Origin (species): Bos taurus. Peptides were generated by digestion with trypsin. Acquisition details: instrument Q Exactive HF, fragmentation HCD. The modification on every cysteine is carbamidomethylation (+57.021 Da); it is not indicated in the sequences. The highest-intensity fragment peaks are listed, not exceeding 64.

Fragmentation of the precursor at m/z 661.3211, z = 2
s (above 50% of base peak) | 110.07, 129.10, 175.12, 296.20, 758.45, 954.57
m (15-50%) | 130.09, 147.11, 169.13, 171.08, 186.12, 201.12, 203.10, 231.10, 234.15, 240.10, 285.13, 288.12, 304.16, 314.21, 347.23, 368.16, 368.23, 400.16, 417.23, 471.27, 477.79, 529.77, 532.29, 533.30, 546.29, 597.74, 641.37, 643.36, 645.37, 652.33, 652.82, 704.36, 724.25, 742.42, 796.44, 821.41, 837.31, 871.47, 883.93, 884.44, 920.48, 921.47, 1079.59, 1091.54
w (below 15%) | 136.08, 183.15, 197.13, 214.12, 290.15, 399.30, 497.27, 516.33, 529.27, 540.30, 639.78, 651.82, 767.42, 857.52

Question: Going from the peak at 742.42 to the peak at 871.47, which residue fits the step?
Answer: A gap of 129.05 fits glutamate (E), residue mass 129.04.

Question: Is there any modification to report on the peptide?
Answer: The answer is no.

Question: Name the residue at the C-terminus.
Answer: Residue: arginine (R).

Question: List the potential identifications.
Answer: TEGYETGLPAQR
Confidence: 99%

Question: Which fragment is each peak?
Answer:
- y1, 175.12
- y4, 471.27
- y6, 641.37
- y7, 742.42
- y8, 871.47
- y10, 1091.54
- y10^2, 546.29
- b2, 231.10
- b3, 288.12
- a2, 203.10
- parent-18^2, 652.33
- parent-17^2, 652.82
- imm Y, 136.08

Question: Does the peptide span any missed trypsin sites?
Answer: No, none.

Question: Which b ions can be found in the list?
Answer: b2 and b3.